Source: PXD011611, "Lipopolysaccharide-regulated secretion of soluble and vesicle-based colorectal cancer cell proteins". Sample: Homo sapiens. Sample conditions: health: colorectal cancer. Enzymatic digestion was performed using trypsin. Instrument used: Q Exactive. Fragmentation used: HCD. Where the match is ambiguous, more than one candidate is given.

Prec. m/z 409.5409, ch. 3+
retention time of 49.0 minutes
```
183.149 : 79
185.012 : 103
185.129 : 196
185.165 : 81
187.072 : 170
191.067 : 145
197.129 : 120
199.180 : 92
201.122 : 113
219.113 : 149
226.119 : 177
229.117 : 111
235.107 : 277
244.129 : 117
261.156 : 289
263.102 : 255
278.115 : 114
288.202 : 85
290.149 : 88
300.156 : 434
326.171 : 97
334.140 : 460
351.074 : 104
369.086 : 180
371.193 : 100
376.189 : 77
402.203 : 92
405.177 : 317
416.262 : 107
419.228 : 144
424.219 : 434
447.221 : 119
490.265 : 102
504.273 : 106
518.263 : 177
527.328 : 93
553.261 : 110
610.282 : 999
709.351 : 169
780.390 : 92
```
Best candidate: ALDFAVGEYNK (99%)
Mods: none
Formula: C56H83N13O18
Calculated monoisotopic mass: 1225.5979 Da
Error: +2.4 ppm
Bond coverage: 8 of 10
Species: Homo sapiens
Neutral mass: 1225.601 Da
Order taken from the database: A1-L2, N10-K11
Peaks accounted for:
* 185.13 = b2
* 187.07 = internal GE
* 201.12 = internal LD-28
* 219.11 = internal FA
* 229.12 = internal LD
* 235.11 = internal DF-28
* 244.13 = y2-17
* 261.16 = y2
* 263.10 = internal DF
* 278.12 = internal YN
* 300.16 = b3
* 334.14 = internal DFA
* 376.19 = internal LDF
* 419.23 = a4
* 424.22 = y3
* 447.22 = b4
* 490.27 = a5
* 518.26 = b5
* 553.26 = y4
* 610.28 = y5
* 709.35 = y6
* 780.39 = y7